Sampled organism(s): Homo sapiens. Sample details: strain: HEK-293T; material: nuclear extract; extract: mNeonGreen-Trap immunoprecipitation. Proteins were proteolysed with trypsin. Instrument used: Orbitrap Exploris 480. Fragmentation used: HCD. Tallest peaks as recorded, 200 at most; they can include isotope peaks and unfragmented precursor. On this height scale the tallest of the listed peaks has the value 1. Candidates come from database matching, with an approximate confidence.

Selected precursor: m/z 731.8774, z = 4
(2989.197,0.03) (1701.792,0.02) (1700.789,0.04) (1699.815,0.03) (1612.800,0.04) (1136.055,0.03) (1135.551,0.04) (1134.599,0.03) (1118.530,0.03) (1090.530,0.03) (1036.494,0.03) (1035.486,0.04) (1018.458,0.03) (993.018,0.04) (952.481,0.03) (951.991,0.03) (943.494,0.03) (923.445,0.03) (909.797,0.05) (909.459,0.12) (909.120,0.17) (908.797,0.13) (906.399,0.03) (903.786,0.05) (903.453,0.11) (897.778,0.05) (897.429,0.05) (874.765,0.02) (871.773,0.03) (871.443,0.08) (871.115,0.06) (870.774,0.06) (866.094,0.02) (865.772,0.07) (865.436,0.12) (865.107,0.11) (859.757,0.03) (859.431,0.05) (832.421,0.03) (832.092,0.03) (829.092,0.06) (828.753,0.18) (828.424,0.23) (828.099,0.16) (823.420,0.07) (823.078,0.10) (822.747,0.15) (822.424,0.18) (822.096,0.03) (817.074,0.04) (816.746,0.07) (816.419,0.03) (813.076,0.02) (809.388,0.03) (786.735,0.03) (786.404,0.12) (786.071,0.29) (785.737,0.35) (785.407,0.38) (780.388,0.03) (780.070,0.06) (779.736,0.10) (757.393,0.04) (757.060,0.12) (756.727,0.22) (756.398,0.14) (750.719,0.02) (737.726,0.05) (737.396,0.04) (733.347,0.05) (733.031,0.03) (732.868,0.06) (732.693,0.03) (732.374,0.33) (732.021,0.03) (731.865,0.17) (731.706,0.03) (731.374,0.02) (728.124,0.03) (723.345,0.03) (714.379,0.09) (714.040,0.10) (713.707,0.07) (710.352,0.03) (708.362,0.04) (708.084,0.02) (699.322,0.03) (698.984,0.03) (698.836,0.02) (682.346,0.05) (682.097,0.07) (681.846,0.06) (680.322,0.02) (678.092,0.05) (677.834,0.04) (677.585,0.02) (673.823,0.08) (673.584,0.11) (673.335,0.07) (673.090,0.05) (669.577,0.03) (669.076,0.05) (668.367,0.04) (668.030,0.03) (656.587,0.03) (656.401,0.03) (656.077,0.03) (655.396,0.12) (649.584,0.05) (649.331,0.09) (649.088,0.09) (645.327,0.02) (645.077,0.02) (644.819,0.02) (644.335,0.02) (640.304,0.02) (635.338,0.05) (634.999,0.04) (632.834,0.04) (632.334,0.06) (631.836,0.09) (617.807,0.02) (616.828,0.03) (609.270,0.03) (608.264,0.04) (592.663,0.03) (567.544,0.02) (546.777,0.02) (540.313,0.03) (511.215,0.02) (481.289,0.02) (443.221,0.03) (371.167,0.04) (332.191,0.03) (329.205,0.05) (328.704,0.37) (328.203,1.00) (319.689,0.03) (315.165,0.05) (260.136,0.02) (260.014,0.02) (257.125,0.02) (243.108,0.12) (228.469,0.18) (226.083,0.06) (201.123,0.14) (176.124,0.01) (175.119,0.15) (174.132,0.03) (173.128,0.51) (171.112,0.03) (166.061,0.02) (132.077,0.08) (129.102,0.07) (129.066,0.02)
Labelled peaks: 175.119 [y1+ +R] | 655.396 [y5+] | 328.203 [y5++] | 631.836 [y11++] | 951.991 [y16++] | 634.999 [y16+++] | 668.030 [y17+++ +V] | 713.707 [y18+++ +H] | 737.396 [y19+++ +A] | 756.398 [y20+++ +G] | 785.407 [y21+++ +S] | 828.099 [y22+++ +Q] | 870.774 [y23+++ +Q] | 908.797 [y24+++ +N] | 681.846 [y24++++] | 201.123 [b2+ +SI] | 315.165 [b3+ +N] | 443.221 [b4+ +Q] | 923.445 [b9+] | 1135.551 [b21++] | 319.689 [y5-NH3++] | 822.424 [y14-NH3++] | 943.494 [y16-NH3++] | 993.018 [y17-NH3++] | 640.304 [b6-H2O+] | 906.399 [b9-NH3+] | 173.128 [a2+] | 129.066 [internal GA] | 243.108 [internal NQ] | 257.125 [internal QQ] | 371.167 [internal NQQ] | 481.289 [internal PNLR] | 511.215 [internal PPNSD] | 608.264 [internal PPPNSD] | 174.132 [a2+ M+1] | 176.124 [y1+ M+1] | 328.704 [y5++ M+1] | 329.205 [y5++ M+2] | 609.270 [internal PPPNSD M+1] | 632.334 [y11++ M+1] | 632.834 [y11++ M+2] | 635.338 [y16+++ M+1] | 656.401 [y5+ M+1] | 668.367 [y17+++ M+1] | 682.097 [y24++++ M+1] | 682.346 [y24++++ M+2] | 714.040 [y18+++ M+1] | 714.379 [y18+++ M+2] | 737.726 [y19+++ M+1] | 756.727 [y20+++ M+1] | 757.060 [y20+++ M+2] | 757.393 [y20+++ M+3] | 785.737 [y21+++ M+1] | 786.071 [y21+++ M+2] | 786.404 [y21+++ M+3] | 871.115 [y23+++ M+1] | 871.443 [y23+++ M+2] | 871.773 [y23+++ M+3] | 1136.055 [b21++ M+1]
Top candidate: SINQQSGAHVELQRNPPPNSDPNLRR, probability 0.90
Modifications: none | Formula: C121H198N44O41 | Theoretical neutral mass: 2923.4761 Da | Error: +1.5 ppm | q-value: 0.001 | Species: Homo sapiens | Precursor neutral mass: 2923.480 Da | Order taken from the database: S1-I2, E11-N15, P16-D21, P22-R25